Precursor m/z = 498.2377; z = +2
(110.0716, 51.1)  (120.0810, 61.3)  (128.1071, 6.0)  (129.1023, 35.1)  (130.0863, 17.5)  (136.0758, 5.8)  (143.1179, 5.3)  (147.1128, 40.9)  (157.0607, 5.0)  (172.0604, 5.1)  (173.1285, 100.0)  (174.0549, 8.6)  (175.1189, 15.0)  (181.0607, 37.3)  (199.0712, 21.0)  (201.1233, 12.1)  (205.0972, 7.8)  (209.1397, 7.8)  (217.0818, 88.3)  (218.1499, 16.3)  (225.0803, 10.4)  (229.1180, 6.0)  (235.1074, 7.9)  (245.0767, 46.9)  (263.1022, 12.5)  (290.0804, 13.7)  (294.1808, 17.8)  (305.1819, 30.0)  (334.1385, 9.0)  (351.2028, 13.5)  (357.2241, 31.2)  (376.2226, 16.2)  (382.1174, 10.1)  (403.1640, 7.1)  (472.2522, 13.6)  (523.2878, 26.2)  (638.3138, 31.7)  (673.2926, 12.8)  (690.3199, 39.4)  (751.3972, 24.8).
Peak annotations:
- y1+, 147.1128
- y2+, 218.1499
- y3+, 305.1819
- y4+, 376.2226
- y5+, 523.2878
- y6+, 638.3138
- y7+, 751.3972
- b2+, 245.0767
- y1-H2O+, 129.1023
- y1-NH3+, 130.0863
- y2-NH3+, 201.1233
- a2+, 217.0818
- internal LD, 229.1180
- internal DF-CO, 235.1074
- internal DF, 263.1022
- internal DFA, 334.1385
- imm F, 120.0810
Best candidate: DELDFASAK (confident, 99%)
Precursor error: +0.1 ppm | Intensity explained: 52% | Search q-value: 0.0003 | Neutral mass: 994.461 Da | Stretches of unproven order: D1-E2

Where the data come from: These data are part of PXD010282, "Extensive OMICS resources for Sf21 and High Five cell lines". The study covers Spodoptera frugiperda and Trichoplusia ni. The sample: strain: Sf21; material: cells; extract: tryptic peptides, high pH reversed-phase prefractionated; method: MaxQuant Andromeda peak list, HCD FTMS. Digestion protease: trypsin. Note that fragments of known charge are reported as if singly charged.